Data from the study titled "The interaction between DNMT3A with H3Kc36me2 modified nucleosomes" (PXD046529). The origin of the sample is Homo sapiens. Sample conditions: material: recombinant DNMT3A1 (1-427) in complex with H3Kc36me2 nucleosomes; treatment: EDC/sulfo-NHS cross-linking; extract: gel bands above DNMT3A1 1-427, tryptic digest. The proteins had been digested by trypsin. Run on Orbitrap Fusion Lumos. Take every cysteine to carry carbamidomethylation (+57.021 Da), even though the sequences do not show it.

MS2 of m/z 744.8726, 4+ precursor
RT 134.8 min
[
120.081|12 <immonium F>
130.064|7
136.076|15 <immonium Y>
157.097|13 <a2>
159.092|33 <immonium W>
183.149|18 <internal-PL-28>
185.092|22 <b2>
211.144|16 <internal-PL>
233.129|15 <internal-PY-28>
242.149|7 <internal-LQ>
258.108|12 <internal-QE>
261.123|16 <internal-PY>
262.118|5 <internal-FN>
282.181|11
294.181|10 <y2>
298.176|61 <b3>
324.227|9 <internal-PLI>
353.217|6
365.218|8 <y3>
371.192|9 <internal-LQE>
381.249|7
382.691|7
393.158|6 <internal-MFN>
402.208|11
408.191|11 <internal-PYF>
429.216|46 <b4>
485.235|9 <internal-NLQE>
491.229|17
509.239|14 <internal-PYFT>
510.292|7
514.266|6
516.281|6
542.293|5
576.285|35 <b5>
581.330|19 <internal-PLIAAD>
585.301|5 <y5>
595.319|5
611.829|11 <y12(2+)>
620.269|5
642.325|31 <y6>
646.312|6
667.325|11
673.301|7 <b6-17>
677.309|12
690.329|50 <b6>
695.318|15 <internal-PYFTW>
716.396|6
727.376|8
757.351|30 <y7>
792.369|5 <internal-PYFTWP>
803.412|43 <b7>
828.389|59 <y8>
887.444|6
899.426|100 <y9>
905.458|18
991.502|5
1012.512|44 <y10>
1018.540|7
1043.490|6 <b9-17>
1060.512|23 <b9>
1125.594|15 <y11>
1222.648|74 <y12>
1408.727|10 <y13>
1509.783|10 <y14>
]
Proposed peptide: (+26.02)-SALMFNLQEPYFTWPLIAADGGYAFK
Match confidence: 0.90
Precursor error: +1.5 ppm
Share of listed intensity explained: 84%
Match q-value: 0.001
Source protein: Maltose/maltodextrin-binding periplasmic protein (malE, P0AEX9)
Residues whose order the peaks leave open: S1-A2, Q8-E9, P10-F12, G22-Y23, F25-K26